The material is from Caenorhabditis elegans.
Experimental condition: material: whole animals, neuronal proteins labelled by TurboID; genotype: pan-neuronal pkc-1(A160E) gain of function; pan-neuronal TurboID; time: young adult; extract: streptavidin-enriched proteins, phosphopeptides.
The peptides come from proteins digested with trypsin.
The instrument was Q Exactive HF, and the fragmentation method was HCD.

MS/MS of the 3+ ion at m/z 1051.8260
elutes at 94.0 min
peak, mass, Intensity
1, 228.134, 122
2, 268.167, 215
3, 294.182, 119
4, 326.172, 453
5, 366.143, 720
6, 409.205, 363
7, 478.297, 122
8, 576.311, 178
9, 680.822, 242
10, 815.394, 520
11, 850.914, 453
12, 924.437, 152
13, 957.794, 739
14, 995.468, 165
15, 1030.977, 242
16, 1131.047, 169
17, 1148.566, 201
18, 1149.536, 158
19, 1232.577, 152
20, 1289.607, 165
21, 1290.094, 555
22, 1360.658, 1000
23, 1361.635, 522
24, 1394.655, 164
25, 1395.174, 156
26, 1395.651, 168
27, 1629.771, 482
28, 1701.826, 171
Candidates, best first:
  ALT[+79.9663]PIDTTSLASSDAPATPDQNKSDNSSLR	90%
Modified residues: phosphorylation on T3 | Bond coverage: 9 of 29 | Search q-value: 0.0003 | From protein: Amphiphysin (amph-1, Q21004) | Protein positions: 247-276 | Measured neutral mass: 3152.456 Da | Stretches of unproven order: A1-T3, P4-T8, S9-L10, S12-D14, P16-T18, P19-D20, Q21-D25, N26-R30
Annotated peaks: 268.167 is b3-H3PO4, 326.172 is internal PID, 366.143 is b3, 478.297 is b5-H3PO4, 576.311 is y5, 680.822 is y12^2+, 815.394 is y15^2+, 850.914 is y16^2+, 995.468 is y19^2+, 1030.977 is y20^2+, 1131.047 is y22^2+, 1148.566 is y10, 1289.607 is b25^2+, 1360.658 is y12, 1394.655 is y27^2+, 1629.771 is y15